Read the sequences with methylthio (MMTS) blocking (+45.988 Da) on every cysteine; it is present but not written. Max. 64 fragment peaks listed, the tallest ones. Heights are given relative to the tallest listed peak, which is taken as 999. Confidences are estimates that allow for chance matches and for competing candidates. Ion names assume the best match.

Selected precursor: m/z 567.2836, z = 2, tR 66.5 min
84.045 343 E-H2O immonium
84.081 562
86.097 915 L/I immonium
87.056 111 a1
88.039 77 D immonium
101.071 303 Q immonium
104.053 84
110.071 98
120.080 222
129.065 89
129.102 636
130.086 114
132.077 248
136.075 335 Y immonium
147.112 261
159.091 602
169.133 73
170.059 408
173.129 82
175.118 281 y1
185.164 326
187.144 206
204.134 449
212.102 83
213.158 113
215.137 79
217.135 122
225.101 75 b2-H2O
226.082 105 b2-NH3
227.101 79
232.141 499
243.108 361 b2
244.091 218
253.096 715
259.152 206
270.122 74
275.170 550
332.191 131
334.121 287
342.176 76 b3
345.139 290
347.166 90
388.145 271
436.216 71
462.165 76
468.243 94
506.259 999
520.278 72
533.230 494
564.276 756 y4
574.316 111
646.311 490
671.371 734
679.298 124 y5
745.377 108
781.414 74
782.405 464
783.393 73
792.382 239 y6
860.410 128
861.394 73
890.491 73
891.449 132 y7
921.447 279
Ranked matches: {"NQVLDPYER": "99%"}
Modifications: none
Molecular formula: C49H76N14O17
Precursor mass error: +1.2 ppm
Matched intensity: 25%
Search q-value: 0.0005
Protein: Conserved oligomeric Golgi complex subunit 5 (COG5, P53951)
Protein's organism: Saccharomyces cerevisiae
Observed mass: 1132.553 Da
Stretches of unproven order: N1-Q2, P6-E8

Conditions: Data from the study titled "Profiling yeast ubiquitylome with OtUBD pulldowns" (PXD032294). Sample origin: Saccharomyces cerevisiae. Enzymatic digestion was performed using trypsin. Instrument: Q Exactive.